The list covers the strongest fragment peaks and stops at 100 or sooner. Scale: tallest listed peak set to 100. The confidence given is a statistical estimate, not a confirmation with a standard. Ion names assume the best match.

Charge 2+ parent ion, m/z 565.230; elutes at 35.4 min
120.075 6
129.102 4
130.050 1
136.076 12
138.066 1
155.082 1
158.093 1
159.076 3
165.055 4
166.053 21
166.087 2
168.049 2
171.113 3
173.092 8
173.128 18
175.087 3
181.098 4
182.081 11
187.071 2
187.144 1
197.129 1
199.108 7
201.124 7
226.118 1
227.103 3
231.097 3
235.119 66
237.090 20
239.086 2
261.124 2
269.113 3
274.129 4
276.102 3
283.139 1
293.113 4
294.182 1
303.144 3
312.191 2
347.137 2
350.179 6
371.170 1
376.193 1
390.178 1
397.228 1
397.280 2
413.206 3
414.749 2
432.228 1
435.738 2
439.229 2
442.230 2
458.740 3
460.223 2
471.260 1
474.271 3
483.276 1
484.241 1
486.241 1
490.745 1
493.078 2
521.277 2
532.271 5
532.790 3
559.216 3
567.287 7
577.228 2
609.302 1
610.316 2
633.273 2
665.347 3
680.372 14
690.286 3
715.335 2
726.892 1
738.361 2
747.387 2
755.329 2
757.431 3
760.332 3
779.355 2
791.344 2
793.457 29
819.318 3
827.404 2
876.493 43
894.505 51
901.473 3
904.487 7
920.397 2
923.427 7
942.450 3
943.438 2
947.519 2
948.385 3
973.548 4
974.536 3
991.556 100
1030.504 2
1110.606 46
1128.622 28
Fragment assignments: 182.081 -> y1, 261.124 -> b2, 486.241 -> b4, 633.273 -> b5, 690.286 -> b6, 819.318 -> b7, 948.385 -> b8, 293.113 -> y2-H2O, 791.344 -> a7, 136.076 -> imm Y
First choice: YPPQM[+15.9949]GEEY, 90%
Formula: C50H68N10O18S
Calculated monoisotopic mass: 1128.4434 Da
Bonds covered: 6 of 8
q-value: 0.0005
Organism: Homo sapiens
Likely also present: HPTLIQRTY, charge 2, m/z 564.81; its peaks: 235.119 -> b2, 439.229 -> y3, 567.287 -> y4, 680.372 -> y5, 793.457 -> y6, 894.505 -> y7, 991.556 -> y8

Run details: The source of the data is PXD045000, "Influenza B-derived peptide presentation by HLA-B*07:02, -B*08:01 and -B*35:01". The sample was sourced from Homo sapiens. No protease step here; the peptides were measured undigested. The mass spectrometer was Q Exactive.